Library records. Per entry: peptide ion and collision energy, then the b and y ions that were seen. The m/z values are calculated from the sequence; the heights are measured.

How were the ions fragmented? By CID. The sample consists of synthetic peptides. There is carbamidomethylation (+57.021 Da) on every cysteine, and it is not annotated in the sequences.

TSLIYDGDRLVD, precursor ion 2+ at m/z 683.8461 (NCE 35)
BEGIN PEAKS
233.113 : 40 y2
302.171 : 50 b3
346.197 : 10 y3
415.255 : 90 b4
502.298 : 50 y4
511.251 : 120 b9++
533.264 : 20 y9++
567.793 : 529 b10++
578.318 : 60 b5
589.806 : 70 y10++
617.325 : 999 y5
633.322 : 10 y11++
674.347 : 100 y6
693.345 : 30 b6
789.374 : 180 y7
865.394 : 20 b8
952.437 : 420 y8
1021.495 : 130 b9
1065.521 : 100 y9
1134.579 : 370 b10
1178.605 : 20 y10
END PEAKS

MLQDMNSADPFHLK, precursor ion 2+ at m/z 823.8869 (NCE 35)
BEGIN PEAKS
245.132 : 10 b2
260.197 : 30 y2
373.190 : 40 b3
397.256 : 70 y3
488.217 : 80 b4
544.324 : 40 y4
580.282 : 10 y10++
619.258 : 50 b5
641.377 : 999 y5
694.292 : 40 b12++
701.825 : 110 y12++
733.301 : 60 b6
750.834 : 20 b13++
756.404 : 150 y6
758.367 : 50 y13++
891.370 : 30 b8
914.473 : 190 y8
1006.397 : 360 b9
1028.516 : 230 y9
1159.556 : 140 y10
1250.518 : 40 b11
1274.583 : 160 y11
1387.577 : 80 b12
1402.642 : 30 y12
1500.661 : 60 b13
END PEAKS

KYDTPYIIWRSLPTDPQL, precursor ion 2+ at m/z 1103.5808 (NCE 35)
BEGIN PEAKS
357.213 : 180 y3
407.193 : 40 b3
472.240 : 20 y4
508.240 : 20 b4
670.341 : 240 y6
768.356 : 20 b6
768.914 : 40 b12++
783.425 : 30 y7
817.440 : 10 b13++
867.964 : 20 b14++
881.440 : 70 b7
925.478 : 999 b15++
974.004 : 30 b16++
994.524 : 80 b8
1026.558 : 60 y9
1038.033 : 130 b17++
1039.533 : 20 y17++
1180.604 : 40 b9
1212.637 : 120 y10
1325.721 : 110 y11
1336.705 : 40 b10
1423.737 : 20 b11
1438.805 : 30 y12
1536.821 : 360 b12
1601.869 : 10 y13
1698.921 : 110 y14
1734.921 : 10 b14
1799.969 : 80 y15
1849.948 : 579 b15
1914.996 : 20 y16
END PEAKS

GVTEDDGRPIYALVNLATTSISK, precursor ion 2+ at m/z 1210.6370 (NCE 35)
BEGIN PEAKS
434.261 : 60 y4
535.309 : 80 y5
602.286 : 20 b11++
617.241 : 20 b6
636.356 : 130 y6
637.804 : 60 b12++
674.263 : 30 b7
694.346 : 60 b13++
707.393 : 110 y7
743.880 : 50 b14++
747.432 : 20 y14++
800.902 : 70 b15++
820.477 : 80 y8
830.364 : 210 b8
857.444 : 170 b16++
874.009 : 40 y16++
892.963 : 50 b17++
902.520 : 999 y17++
927.417 : 30 b9
934.520 : 230 y9
943.486 : 60 b18++
960.033 : 480 y18++
994.010 : 10 b19++
1017.547 : 160 y19++
1033.589 : 90 y10
1037.526 : 20 b20++
1040.501 : 310 b10
1082.068 : 30 y20++
1094.068 : 20 b21++
1132.592 : 80 y21++
1137.584 : 30 b22++
1146.673 : 100 y11
1203.564 : 10 b11
1217.710 : 40 y12
1274.601 : 160 b12
1380.773 : 70 y13
1387.685 : 200 b13
1486.754 : 320 b14
1590.910 : 180 y15
1600.797 : 100 b15
1713.881 : 170 b16
1784.918 : 170 b17
1804.033 : 30 y17
1885.965 : 60 b18
1987.013 : 40 b19
END PEAKS

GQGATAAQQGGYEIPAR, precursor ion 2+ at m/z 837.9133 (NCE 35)
BEGIN PEAKS
314.146 : 20 b4
343.209 : 999 y3
415.194 : 20 b5
456.293 : 340 y4
486.231 : 50 b6
557.268 : 50 b7
585.336 : 210 y5
681.344 : 30 y13++
685.326 : 100 b8
716.863 : 20 y14++
745.373 : 60 y15++
748.399 : 120 y6
805.420 : 190 y7
813.385 : 150 b9
862.442 : 649 y8
870.406 : 40 b10
927.428 : 40 b11
990.500 : 470 y9
1090.491 : 90 b12
1118.559 : 460 y10
1189.596 : 460 y11
1219.534 : 190 b13
1260.633 : 240 y12
1332.618 : 899 b14
1361.681 : 160 y13
1489.739 : 30 y15
1500.708 : 50 b16
END PEAKS

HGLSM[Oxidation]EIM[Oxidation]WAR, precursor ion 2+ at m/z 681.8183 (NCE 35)
BEGIN PEAKS
308.172 : 333 b3
432.235 : 333 y3
579.271 : 333 y4
613.289 : 166 y10++
671.282 : 166 b6
692.355 : 166 y5
784.366 : 166 b7
821.397 : 333 y6
968.433 : 333 y7
1055.465 : 999 y8
1168.549 : 666 y9
1188.518 : 166 b10
1225.570 : 666 y10
END PEAKS

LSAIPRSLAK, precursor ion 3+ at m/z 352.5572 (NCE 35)
BEGIN PEAKS
201.123 : 130 b2
336.214 : 80 y6++
392.756 : 60 y7++
428.274 : 999 y8++
471.790 : 989 y9++
671.420 : 20 y6
END PEAKS